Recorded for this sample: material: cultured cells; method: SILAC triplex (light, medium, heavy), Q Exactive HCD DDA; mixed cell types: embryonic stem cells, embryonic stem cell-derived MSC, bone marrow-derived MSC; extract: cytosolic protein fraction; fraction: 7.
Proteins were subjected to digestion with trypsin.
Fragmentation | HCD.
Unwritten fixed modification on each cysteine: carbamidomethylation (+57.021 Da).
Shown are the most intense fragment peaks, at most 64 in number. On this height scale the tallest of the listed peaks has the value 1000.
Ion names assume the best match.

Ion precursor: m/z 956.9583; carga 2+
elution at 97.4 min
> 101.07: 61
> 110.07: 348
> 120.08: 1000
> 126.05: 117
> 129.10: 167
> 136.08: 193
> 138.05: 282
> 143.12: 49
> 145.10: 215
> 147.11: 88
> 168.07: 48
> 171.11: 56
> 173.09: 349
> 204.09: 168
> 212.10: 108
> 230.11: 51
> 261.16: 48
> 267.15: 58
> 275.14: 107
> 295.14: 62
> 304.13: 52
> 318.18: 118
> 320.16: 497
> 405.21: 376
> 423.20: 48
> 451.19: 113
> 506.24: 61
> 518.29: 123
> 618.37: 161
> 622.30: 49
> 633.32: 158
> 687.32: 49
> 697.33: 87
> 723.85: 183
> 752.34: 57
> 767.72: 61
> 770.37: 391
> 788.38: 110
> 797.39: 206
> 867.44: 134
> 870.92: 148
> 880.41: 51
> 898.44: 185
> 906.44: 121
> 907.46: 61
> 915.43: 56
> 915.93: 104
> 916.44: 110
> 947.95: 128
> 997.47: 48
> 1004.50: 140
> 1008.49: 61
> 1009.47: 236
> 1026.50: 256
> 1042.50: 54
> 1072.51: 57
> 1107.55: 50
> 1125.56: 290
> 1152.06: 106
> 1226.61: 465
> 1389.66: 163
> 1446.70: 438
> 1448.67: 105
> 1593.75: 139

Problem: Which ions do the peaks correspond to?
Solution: 101.07: imm. Q; 110.07: imm. H; 120.08: imm. F; 129.10: y1-H2O; 136.08: imm. Y; 145.10: a2; 147.11: y1; 173.09: b2; 261.16: y2; 267.15: int(FF-CO); 295.14: int(FF); 318.18: y3; 320.16: b3; 405.21: y4; 506.24: b5-H2O; 518.29: y5; 633.32: y6; 687.32: b6; 723.85: y13++; 770.37: y7; 788.38: y14-H2O++; 797.39: y14++; 870.92: y15++; 880.41: y8-H2O; 898.44: y8; 906.44: y16++; 947.95: parent-H2O++; 997.47: b9-H2O; 1008.49: y9-H2O; 1009.47: y9-NH3; 1026.50: y9; 1107.55: y10-H2O; 1125.56: y10; 1226.61: y11; 1389.66: y12; 1446.70: y13; 1593.75: y14

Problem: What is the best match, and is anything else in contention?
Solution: {"TAFFGYTVQQHDISGNK": "99%"}